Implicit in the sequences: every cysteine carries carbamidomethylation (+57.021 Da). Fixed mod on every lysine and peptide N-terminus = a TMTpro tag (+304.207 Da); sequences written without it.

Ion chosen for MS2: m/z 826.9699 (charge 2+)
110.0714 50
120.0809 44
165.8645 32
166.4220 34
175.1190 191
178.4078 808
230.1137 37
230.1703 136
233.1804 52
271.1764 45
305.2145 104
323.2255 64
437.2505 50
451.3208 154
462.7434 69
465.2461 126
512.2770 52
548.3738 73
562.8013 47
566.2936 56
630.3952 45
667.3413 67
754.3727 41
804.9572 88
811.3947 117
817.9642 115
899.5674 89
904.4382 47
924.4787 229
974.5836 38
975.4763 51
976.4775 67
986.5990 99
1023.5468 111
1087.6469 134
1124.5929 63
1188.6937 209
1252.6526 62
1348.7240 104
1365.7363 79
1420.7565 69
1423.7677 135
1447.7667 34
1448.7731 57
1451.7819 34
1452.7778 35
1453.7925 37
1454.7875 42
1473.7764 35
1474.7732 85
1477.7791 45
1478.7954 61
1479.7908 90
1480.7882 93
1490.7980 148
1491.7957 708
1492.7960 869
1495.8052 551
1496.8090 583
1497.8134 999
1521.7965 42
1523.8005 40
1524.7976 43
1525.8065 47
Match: CTTSGLVTQLLR (99%)
Formula: C64[13C]7H126N18[15N]2O22S; Bonds covered: 11 of 11; Protein's organism: Homo sapiens; Peptide ends: one end was not made by the enzyme; Order not shown by the fragments: none
Fragment matches:
175.1190,y1
271.1764,y2-NH3
305.2145,whole tag
437.2505,a1
465.2461,b1
566.2936,b2
630.3952,y5
667.3413,b3
754.3727,b4
811.3947,b5
817.9642,precursor-H2O++
899.5674,y8
924.4787,b6
986.5990,y9
1023.5468,b7
1087.6469,y10
1124.5929,b8
1188.6937,y11
1252.6526,b9
1365.7363,b10

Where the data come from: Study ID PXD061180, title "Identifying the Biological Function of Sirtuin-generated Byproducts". The sample originates from Homo sapiens. The sample: strain: HCT116; material: cell lysate; extract: soluble fraction after 48-58 °C heat gradient; multiplexed treatments: water control, O-acetyl-ADP-ribose, ADP-ribose, nicotinamide, NAD, AMP (1 mM each). The proteins underwent trypsin digestion. Acquisition details: instrument Orbitrap Fusion Lumos, fragmentation HCD.